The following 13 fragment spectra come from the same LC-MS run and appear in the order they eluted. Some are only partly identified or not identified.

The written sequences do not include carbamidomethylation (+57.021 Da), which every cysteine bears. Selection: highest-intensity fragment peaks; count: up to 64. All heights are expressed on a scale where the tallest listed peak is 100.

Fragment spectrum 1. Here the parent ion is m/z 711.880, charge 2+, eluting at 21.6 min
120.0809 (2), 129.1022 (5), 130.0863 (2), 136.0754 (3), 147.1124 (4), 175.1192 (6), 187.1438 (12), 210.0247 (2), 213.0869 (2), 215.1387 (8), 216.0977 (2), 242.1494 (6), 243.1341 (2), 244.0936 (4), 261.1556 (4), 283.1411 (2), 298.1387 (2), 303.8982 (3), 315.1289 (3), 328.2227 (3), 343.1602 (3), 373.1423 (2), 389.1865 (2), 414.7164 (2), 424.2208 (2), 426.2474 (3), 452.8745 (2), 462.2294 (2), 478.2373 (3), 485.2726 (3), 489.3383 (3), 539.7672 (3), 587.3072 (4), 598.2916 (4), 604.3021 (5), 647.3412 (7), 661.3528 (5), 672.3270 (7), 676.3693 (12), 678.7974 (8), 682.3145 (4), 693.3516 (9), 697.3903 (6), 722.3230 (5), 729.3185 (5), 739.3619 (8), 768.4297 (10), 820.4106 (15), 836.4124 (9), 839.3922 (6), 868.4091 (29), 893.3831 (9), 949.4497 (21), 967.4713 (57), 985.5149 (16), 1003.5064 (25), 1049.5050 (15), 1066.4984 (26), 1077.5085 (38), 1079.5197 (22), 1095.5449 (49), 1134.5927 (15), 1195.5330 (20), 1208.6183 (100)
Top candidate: TILQVEGQTGLNK, carrying a sodium ion in place of a proton (+21.982 Da) at an undetermined site (fairly high, 90%)
Peak identities:
- y_1, 147.1124
- y_2, 261.1556
- y_8, 868.4091
- y_9, 967.4713
- y_10, 1095.5449
- y_11, 1208.6183
- y_12++, 661.3528
- b_2, 215.1387
- b_3, 328.2227
- b_10, 1049.5050
- y_1-H2O, 129.1022
- y_1-NH3, 130.0863
- y_10-H2O, 1077.5085
- y_10-NH3++, 539.7672
- a_2, 187.1438
- internal-LQ, 242.1494

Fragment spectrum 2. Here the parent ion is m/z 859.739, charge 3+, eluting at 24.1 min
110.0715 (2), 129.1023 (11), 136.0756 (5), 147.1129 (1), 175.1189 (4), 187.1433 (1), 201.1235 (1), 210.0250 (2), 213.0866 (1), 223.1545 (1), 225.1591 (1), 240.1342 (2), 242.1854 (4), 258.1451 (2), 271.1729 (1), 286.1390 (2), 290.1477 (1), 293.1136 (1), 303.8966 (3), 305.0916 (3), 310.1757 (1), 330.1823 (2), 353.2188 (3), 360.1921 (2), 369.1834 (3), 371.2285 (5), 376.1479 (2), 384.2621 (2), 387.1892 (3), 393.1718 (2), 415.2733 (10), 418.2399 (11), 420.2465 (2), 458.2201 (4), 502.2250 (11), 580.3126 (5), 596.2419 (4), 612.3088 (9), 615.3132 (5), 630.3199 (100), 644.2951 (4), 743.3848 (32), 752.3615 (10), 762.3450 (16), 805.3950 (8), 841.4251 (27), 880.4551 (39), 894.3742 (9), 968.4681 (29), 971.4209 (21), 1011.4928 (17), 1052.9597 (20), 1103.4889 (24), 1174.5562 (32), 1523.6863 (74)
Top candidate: LKETYCGSIGYEYMHIPDRDK via the M+2 peak (fairly high, 90%)
Monoisotopic mass: 2574.1883 Da
Cleavages seen: 9 of 20
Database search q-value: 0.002
Order not shown by the fragments: L1-K2, T4-I9, G10-E12, H15-I16, P17-D18, R19-D20
Peak identities:
- y_1, 147.1129
- y_3, 418.2399
- y_5, 630.3199
- y_7, 880.4551
- y_8, 1011.4928
- y_9, 1174.5562
- y_12, 1523.6863
- y_12++, 762.3450
- b_2, 242.1854
- b_3, 371.2285
- y_1-H2O, 129.1023
- y_5-H2O, 612.3088
- b_2-NH3, 225.1591
- b_3-H2O, 353.2188
- internal-SI, 201.1235
- internal-PD, 213.0866
- internal-KE-H2O, 240.1342
- internal-KE, 258.1451
- internal-YE, 293.1136
- internal-CGS, 305.0916
- internal-PDR, 369.1834
- imm H, 110.0715
- imm Y, 136.0756

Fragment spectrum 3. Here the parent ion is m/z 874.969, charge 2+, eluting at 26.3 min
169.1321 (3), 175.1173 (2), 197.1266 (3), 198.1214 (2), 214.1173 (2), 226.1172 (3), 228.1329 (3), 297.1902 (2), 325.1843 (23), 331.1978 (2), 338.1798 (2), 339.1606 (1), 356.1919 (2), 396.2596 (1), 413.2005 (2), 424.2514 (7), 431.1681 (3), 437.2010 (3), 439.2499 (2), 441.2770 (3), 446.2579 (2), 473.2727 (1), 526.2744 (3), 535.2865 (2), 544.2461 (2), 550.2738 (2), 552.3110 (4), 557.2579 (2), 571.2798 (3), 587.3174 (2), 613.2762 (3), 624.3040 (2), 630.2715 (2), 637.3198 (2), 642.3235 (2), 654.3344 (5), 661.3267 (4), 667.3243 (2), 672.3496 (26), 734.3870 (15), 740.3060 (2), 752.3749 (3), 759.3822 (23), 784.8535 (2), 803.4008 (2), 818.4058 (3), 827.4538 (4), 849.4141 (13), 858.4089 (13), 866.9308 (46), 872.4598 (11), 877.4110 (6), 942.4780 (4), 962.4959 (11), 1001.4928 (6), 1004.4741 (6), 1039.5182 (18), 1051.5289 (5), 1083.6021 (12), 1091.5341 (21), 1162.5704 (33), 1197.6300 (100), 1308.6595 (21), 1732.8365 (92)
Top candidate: PVQVQPVEISPEVAEK (high, 99%)
Monoisotopic mass: 1747.9356 Da
Cleavages seen: 8 of 15
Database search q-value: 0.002
Order not shown by the fragments: P1-V2, P6-E8, P11-E12, V13-K16
Peak identities:
- y_4, 446.2579
- y_6, 672.3496
- y_7, 759.3822
- y_8, 872.4598
- y_11, 1197.6300
- b_2, 197.1266
- b_3, 325.1843
- b_4, 424.2514
- b_5, 552.3110
- y_6-H2O, 654.3344
- y_12-NH3, 1308.6595
- b_5-NH3, 535.2865
- a_2, 169.1321
- a_3, 297.1902
- a_4, 396.2596
- internal-QVQ, 356.1919
- internal-SPEV, 413.2005
- internal-PVEI, 439.2499

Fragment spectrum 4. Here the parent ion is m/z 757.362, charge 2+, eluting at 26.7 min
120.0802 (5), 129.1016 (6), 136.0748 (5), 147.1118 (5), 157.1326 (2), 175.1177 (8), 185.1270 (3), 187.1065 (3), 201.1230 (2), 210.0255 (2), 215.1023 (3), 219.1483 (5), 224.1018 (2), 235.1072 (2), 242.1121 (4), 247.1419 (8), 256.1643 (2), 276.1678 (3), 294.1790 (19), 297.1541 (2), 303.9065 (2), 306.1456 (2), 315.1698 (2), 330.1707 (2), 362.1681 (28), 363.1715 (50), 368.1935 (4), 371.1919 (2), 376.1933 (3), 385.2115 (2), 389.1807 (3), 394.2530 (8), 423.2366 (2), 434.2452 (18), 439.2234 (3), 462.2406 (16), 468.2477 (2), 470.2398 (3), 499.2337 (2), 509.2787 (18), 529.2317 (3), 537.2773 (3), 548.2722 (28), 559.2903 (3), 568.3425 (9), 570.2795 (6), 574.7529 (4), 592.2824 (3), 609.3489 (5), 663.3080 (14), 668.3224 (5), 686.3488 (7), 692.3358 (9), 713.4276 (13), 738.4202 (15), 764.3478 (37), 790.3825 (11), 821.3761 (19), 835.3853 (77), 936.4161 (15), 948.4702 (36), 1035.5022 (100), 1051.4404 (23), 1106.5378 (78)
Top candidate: ATSFASLATDATSNR via the M+1 peak (high, 99%)
Monoisotopic mass: 1511.7216 Da
Cleavages seen: 9 of 14
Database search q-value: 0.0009
Order not shown by the fragments: A1-F4, A11-T12, S13-N14
Peak identities:
- y_1, 175.1177
- y_3, 376.1933
- y_5, 548.2722
- y_6, 663.3080
- y_7, 764.3478
- y_8, 835.3853
- y_9, 948.4702
- y_10, 1035.5022
- y_11, 1106.5378
- b_3-H2O, 242.1121
- b_4-H2O, 389.1807
- internal-LA-CO, 157.1326
- internal-LA, 185.1270
- internal-SL, 201.1230
- internal-SF, 235.1072
- internal-SFA, 306.1456
- imm F, 120.0802

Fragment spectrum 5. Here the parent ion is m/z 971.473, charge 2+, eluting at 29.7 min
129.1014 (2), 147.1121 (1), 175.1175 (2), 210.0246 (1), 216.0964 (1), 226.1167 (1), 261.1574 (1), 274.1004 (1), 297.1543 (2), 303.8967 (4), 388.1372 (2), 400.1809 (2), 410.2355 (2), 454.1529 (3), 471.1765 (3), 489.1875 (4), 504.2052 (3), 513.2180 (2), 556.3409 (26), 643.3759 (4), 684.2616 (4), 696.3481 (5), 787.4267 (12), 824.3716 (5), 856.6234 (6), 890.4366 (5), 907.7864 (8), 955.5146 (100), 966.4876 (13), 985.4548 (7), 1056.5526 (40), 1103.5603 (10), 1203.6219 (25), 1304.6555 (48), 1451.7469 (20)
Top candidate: SGENTFTFTPASGSPQALK via the M+2 peak (high, 99%)
Monoisotopic mass: 1938.9323 Da
Cleavages seen: 11 of 18
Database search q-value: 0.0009
Order not shown by the fragments: S1-E3, P10-A11, S12-G13, P15-L18
Peak identities:
- y_1, 147.1121
- y_5, 556.3409
- y_6, 643.3759
- y_8, 787.4267
- y_10, 955.5146
- y_11, 1056.5526
- y_12, 1203.6219
- y_13, 1304.6555
- y_14, 1451.7469
- b_3, 274.1004
- b_4, 388.1372
- b_5, 489.1875
- y_1-H2O, 129.1014
- b_5-H2O, 471.1765
- internal-NT, 216.0964
- internal-PQ, 226.1167
- internal-PQA, 297.1543
- internal-PASGS, 400.1809
- internal-PQAL, 410.2355

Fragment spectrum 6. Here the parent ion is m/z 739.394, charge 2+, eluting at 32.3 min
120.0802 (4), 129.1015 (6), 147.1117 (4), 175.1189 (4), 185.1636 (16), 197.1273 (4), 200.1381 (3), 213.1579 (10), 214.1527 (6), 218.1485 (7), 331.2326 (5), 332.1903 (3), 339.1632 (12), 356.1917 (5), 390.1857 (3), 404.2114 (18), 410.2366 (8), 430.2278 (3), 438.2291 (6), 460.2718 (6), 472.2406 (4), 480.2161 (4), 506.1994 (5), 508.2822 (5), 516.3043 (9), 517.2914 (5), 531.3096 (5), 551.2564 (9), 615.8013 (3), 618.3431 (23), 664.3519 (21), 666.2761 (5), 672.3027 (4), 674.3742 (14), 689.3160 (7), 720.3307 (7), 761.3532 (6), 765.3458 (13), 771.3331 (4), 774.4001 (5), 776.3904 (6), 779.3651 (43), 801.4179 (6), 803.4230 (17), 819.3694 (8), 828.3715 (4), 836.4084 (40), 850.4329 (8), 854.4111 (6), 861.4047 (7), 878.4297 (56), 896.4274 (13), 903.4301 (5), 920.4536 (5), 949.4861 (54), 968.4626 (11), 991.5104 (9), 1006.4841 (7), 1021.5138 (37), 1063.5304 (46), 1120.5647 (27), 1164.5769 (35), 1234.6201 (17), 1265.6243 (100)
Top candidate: IVTTNLW(diox)SAELAK (fairly high, 90%)
Monoisotopic mass: 1476.7824 Da
Cleavages seen: 11 of 12
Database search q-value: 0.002
Order not shown by the fragments: I1-V2
Peak identities:
- y_1, 147.1117
- y_2, 218.1485
- y_3, 331.2326
- y_4, 460.2718
- y_5, 531.3096
- y_6, 618.3431
- y_7, 836.4084
- y_8, 949.4861
- y_9, 1063.5304
- y_10, 1164.5769
- y_11, 1265.6243
- b_2, 213.1579
- y_1-H2O, 129.1015
- y_2-H2O, 200.1381
- a_2, 185.1636
- internal-TTNL, 430.2278

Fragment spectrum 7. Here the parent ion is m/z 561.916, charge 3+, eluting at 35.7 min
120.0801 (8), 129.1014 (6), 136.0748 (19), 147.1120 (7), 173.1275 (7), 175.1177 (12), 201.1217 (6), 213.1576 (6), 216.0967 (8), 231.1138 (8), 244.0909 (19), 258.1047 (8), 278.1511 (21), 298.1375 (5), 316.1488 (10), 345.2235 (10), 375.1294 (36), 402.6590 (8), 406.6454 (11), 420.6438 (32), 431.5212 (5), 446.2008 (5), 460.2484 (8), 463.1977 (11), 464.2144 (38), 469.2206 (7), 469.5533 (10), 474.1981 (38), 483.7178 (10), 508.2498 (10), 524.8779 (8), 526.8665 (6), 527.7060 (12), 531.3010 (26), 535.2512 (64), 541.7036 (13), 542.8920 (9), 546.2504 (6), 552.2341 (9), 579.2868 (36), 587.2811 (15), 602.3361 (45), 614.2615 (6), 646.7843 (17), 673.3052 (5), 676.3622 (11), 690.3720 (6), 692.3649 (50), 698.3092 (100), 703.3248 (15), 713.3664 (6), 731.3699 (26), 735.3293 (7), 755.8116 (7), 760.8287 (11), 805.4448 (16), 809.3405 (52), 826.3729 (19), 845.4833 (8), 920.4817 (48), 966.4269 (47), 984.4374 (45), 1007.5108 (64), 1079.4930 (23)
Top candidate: YDLGHSEIEAWVAR with a calcium ion in place of two protons (+37.947 Da) (unlocalised) (fairly high, 90%)
Peak identities:
- y_1, 175.1177
- y_3, 345.2235
- y_4, 531.3010
- y_5, 602.3361
- y_6, 731.3699
- y_11++, 646.7843
- y_12++, 703.3248
- y_12+++, 469.2206
- y_13++, 760.8287
- b_7++, 420.6438
- b_9++, 541.7036
- y_6-H2O, 713.3664
- imm Y, 136.0748
- y_12+++ 13C, 469.5533

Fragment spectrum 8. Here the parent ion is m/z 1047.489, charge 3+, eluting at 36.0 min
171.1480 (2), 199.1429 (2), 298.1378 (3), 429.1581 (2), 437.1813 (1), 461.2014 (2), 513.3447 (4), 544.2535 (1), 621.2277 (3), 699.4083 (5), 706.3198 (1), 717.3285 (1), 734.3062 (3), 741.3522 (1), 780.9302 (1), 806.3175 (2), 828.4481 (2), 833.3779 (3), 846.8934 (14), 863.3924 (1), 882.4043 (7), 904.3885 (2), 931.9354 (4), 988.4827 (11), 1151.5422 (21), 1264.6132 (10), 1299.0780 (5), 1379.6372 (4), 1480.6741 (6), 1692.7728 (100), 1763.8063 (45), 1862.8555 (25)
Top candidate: VVETDPAEYCIVAPDTDIYCEGEPIKR via the M+1 peak (fairly high, 90%)
Monoisotopic mass: 3138.4526 Da
Cleavages seen: 13 of 26
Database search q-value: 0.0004
Order not shown by the fragments: E3-D5, P6-I11, P14-D15, G22-E23, P24-R27
Peak identities:
- y_4, 513.3447
- y_6, 699.4083
- y_7, 828.4481
- y_8, 988.4827
- y_9, 1151.5422
- y_10, 1264.6132
- y_11, 1379.6372
- y_12, 1480.6741
- y_14, 1692.7728
- y_14++, 846.8934
- y_15, 1763.8063
- y_15++, 882.4043
- y_16, 1862.8555
- y_16++, 931.9354
- b_2, 199.1429
- b_5, 544.2535
- a_2, 171.1480
- internal-PAE, 298.1378
- internal-PDTD, 429.1581
- internal-YCI, 437.1813
- internal-PAEY, 461.2014
- internal-PAEYC, 621.2277
- internal-PAEYCI, 734.3062

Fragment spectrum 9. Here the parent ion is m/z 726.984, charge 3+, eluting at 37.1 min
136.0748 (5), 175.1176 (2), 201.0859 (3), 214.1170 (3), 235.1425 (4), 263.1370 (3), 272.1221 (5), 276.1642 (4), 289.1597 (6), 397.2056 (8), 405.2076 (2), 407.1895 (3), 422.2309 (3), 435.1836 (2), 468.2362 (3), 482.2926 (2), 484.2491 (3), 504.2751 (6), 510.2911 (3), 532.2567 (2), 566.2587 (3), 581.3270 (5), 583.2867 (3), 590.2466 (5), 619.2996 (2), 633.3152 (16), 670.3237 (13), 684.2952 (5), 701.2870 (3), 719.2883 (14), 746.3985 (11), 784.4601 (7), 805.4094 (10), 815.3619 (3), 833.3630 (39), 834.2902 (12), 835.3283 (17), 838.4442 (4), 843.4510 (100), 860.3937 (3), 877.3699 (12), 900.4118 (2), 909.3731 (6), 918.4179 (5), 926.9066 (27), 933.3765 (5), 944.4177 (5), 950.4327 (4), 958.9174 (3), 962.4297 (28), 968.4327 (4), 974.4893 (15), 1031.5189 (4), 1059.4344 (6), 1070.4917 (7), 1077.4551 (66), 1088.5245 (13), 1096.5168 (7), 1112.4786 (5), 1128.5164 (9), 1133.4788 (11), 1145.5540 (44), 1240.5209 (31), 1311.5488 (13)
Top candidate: YVVM(ox)STDLGELVDEGEDNR + a sodium ion in place of a proton (+21.982 Da) (site open) (low, 40%)
Peak identities:
- y_1, 175.1176
- y_2, 289.1597
- y_5, 590.2466
- y_6, 719.2883
- y_8, 933.3765
- y_12++, 684.2952
- y_16++, 909.3731
- y_17++, 958.9174
- b_2, 263.1370
- b_10, 1133.4788
- y_6-H2O, 701.2870
- y_16-CH4SO++, 877.3699
- y_17-CH4SO++, 926.9066
- b_6-CH4SO, 633.3152
- a_2, 235.1425
- imm Y, 136.0748

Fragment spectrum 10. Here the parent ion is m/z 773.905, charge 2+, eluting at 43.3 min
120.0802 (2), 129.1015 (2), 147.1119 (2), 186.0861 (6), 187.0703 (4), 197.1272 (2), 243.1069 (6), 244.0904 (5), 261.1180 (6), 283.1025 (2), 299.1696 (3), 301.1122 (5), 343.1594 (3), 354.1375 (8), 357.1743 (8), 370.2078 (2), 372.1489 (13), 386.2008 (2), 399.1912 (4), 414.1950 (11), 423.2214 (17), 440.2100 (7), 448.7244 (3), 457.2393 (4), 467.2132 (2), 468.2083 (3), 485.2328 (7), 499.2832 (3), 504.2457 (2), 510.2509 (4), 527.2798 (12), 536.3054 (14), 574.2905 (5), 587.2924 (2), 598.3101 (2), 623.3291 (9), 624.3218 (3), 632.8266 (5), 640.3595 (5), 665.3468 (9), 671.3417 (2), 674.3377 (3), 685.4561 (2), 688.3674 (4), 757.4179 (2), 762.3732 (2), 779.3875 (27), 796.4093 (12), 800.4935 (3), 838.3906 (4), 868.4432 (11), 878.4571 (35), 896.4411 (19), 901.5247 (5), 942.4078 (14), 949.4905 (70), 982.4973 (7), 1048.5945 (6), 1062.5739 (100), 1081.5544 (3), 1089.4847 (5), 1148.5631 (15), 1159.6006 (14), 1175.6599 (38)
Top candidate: AN(deam)GQILAVNEIFEK (high, 99%)
Monoisotopic mass: 1545.8039 Da
Cleavages seen: 11 of 13
Order not shown by the fragments: A1-N2, F12-E13
Peak identities:
- y_1, 147.1119
- y_3, 423.2214
- y_4, 536.3054
- y_5, 665.3468
- y_6, 779.3875
- y_7, 878.4571
- y_8, 949.4905
- y_9, 1062.5739
- y_10, 1175.6599
- b_2, 187.0703
- b_3, 244.0904
- b_4, 372.1489
- b_5, 485.2328
- b_6, 598.3101
- y_1-H2O, 129.1015
- b_4-H2O, 354.1375
- b_5-NH3, 468.2083
- a_5, 457.2393
- internal-GQ, 186.0861
- internal-GQI, 299.1696
- internal-N(deam)GQ, 301.1122
- internal-VNE, 343.1594
- internal-NEI, 357.1743
- internal-N(deam)GQI, 414.1950
- internal-NEIF, 504.2457
- imm F, 120.0802

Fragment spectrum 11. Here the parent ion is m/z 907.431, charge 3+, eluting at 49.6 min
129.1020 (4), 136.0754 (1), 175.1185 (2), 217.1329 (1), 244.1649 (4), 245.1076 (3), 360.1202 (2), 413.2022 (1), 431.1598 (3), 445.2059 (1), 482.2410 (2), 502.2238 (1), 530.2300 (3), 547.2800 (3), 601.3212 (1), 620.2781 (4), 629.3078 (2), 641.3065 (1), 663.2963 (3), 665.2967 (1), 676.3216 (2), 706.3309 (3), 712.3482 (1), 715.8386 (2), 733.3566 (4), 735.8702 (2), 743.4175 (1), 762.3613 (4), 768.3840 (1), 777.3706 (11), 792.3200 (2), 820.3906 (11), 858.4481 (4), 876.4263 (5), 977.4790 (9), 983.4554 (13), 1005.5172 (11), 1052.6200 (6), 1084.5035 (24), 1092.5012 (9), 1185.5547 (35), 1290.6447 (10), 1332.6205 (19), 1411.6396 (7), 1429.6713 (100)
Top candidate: TATYPAFEGYPLSDIDTVTEGEVSR via the M+2 peak (fairly high, 90%)
Monoisotopic mass: 2717.2708 Da
Cleavages seen: 7 of 24
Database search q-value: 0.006
Order not shown by the fragments: T1-I15, G21-S24
Peak identities:
- y_1, 175.1185
- y_5, 547.2800
- y_6, 676.3216
- y_7, 777.3706
- y_8, 876.4263
- y_9, 977.4790
- y_10, 1092.5012
- y_8-H2O, 858.4481
- y_20-NH3++, 1084.5035
- internal-PLSD, 413.2022
- internal-PAFE, 445.2059
- internal-PAFEG, 502.2238
- internal-PLSDID, 641.3065
- imm Y, 136.0754

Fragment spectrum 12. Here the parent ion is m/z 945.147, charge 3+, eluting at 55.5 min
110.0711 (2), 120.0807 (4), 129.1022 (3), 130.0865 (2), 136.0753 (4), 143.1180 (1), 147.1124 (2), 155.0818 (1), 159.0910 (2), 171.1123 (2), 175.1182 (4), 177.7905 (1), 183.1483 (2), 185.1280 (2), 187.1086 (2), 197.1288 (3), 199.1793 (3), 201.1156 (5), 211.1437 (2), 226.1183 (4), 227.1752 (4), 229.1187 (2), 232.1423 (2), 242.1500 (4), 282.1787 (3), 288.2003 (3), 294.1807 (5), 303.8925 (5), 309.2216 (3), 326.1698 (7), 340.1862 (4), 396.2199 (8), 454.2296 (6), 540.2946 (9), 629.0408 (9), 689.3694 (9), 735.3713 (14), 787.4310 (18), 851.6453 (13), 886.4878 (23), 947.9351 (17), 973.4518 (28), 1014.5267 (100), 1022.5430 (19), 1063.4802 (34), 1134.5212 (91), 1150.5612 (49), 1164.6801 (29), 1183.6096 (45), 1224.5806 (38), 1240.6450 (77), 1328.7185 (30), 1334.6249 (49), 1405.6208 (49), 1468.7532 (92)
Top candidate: ALVVHSEGLDELTPMGPAEVVEVVEGR via the M+1 peak (fairly high, 90%)
Monoisotopic mass: 2831.4375 Da
Cleavages seen: 9 of 26
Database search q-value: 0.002
Order not shown by the fragments: A1-L2, V3-E11, L12-T13, P14-M15, P17-E19, V21-E25
Peak identities:
- y_1, 175.1182
- y_2, 232.1423
- y_7, 787.4310
- y_8, 886.4878
- y_11, 1183.6096
- y_12, 1240.6450
- y_14, 1468.7532
- b_2, 185.1280
- b_11, 1150.5612
- b_20-H2O++, 1014.5267
- internal-GL-CO, 143.1180
- internal-GP, 155.0818
- internal-GL, 171.1123
- internal-GPA, 226.1183
- internal-LD, 229.1187
- imm H, 110.0711

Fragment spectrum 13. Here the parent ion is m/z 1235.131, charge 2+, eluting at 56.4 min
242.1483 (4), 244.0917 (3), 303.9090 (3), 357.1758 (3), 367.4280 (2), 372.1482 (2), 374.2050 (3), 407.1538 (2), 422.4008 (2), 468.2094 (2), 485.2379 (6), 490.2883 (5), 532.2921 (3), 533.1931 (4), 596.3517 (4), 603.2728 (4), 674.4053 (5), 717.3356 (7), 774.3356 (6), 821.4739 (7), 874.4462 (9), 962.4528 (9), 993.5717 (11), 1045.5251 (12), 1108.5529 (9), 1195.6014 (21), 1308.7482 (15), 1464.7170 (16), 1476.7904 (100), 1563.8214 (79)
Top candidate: LQDQYGSISPALSDATFAITELK via the M+1 peak (fairly high, 90%)
Monoisotopic mass: 2467.2482 Da
Cleavages seen: 10 of 22
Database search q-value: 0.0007
Order not shown by the fragments: L1-Q2, Y5-I8, P10-L12, S13-D14, A15-T16, A18-I19, T20-K23
Peak identities:
- y_4, 490.2883
- y_6, 674.4053
- y_7, 821.4739
- y_9, 993.5717
- y_11, 1195.6014
- y_14, 1476.7904
- y_15, 1563.8214
- b_2, 242.1483
- b_3, 357.1758
- b_4, 485.2379
- b_4-NH3, 468.2094
- b_7-H2O, 774.3356
- internal-QD, 244.0917
- internal-QDQ, 372.1482
- internal-DQY, 407.1538

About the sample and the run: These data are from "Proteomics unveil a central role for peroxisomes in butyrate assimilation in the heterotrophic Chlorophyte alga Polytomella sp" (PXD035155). The sample under study is from Polytomella sp. SAG 198.80. Sample details: strain: SAG 198.80; material: cells; medium: HAP medium with acetate (1 gC/L); time: exponential growth phase. Enzymatic digestion was performed using trypsin. Instrument of acquisition: Q Exactive HF.